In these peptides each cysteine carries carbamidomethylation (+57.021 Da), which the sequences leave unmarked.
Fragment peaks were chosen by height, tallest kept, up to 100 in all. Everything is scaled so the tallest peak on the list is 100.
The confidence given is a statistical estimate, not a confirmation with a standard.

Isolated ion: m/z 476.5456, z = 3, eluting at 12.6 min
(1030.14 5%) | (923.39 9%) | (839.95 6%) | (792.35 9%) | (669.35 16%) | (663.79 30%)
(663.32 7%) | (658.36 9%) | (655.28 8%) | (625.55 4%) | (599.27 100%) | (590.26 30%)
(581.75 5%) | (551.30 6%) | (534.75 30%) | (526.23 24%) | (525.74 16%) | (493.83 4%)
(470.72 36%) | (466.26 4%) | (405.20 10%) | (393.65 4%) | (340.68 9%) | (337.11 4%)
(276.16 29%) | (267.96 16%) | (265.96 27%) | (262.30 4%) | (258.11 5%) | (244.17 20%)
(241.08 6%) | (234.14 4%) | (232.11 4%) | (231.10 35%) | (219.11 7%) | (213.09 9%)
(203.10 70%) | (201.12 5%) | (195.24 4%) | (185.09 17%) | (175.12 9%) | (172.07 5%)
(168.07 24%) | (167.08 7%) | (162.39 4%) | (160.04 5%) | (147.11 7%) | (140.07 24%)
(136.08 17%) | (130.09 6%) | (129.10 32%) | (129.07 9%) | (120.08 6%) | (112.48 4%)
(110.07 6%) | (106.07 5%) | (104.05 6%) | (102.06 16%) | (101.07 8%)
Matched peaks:
  175.12 y1+
  551.30 y4+
  276.16 y4++
  340.68 y5++
  405.20 y6++
  470.72 y7++
  534.75 y8++
  599.27 y9++
  663.79 y10++
  231.10 b2+
  663.32 y5-NH3+
  792.35 y6-NH3+
  525.74 y8-H2O++
  526.23 y8-NH3++
  590.26 y9-H2O++
  213.09 b2-H2O+
  203.10 a2+
  258.11 int EQ
  101.07 imm(Q)
  102.06 imm(E)
  104.05 imm(M)
  136.08 imm(Y)
Proposed peptide: TEEQMEEYRGR - confident, 99%
Formula: C57H90N18O23S
Precursor mass error: +0.2 ppm
Intensity explained: 60%
Backbone bonds with an ion: 8 of 10
Precursor neutral mass: 1426.615 Da
Stretches of unproven order: Y8-G10

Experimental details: The sample was obtained from Homo sapiens. The sample: material: urine; time: within 72 hours of birth; extract: MStern Blotting tryptic digest. Protein cleavage by trypsin. Setup: Q Exactive, HCD.